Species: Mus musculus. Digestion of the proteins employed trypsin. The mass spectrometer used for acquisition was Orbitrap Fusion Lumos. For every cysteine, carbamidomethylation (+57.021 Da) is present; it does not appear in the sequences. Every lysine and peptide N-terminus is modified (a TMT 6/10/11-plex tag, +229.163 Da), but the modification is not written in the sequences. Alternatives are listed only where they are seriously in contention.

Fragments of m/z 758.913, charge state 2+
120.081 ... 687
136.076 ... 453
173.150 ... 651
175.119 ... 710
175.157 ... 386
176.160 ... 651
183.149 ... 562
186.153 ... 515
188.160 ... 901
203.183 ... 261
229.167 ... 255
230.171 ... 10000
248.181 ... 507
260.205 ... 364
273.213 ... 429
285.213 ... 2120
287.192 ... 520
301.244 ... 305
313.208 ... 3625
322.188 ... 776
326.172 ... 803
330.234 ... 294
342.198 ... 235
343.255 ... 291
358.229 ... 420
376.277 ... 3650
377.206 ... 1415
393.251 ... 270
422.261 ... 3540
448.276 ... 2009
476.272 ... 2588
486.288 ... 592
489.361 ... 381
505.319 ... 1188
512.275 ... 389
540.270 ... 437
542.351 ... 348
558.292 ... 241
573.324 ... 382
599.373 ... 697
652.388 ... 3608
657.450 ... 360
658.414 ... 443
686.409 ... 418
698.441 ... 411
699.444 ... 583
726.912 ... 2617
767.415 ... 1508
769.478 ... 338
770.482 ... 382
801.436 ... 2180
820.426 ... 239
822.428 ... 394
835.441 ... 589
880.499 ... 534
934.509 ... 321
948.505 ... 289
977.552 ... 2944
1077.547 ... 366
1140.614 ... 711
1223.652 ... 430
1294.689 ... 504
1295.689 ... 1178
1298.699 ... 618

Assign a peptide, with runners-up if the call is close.
M[Oxidation]YPIDFEK 0.99

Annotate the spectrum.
{"120.081": "imm(F)", "136.076": "imm(Y)", "230.171": "tag ion", "326.172": "internal-PID", "376.277": "y_1", "377.206": "b_1", "476.272": "b_2-CH4SO", "505.319": "y_2", "512.275": "a_2", "540.270": "b_2", "573.324": "b_3-CH4SO", "652.388": "y_3", "686.409": "b_4-CH4SO", "726.912": "precursor-CH4SO 2+", "767.415": "y_4", "801.436": "b_5-CH4SO", "880.499": "y_5", "948.505": "b_6-CH4SO", "977.552": "y_6", "1077.547": "b_7-CH4SO", "1140.614": "y_7"}

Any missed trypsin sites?
Count: 0.

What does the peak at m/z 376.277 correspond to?
That's y_1 at m/z 376.277, in other words the last residue (K), charge 1+.

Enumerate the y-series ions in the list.
y1, y2, y3, y4, y5, y6 and y7.

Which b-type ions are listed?
b1 and b2.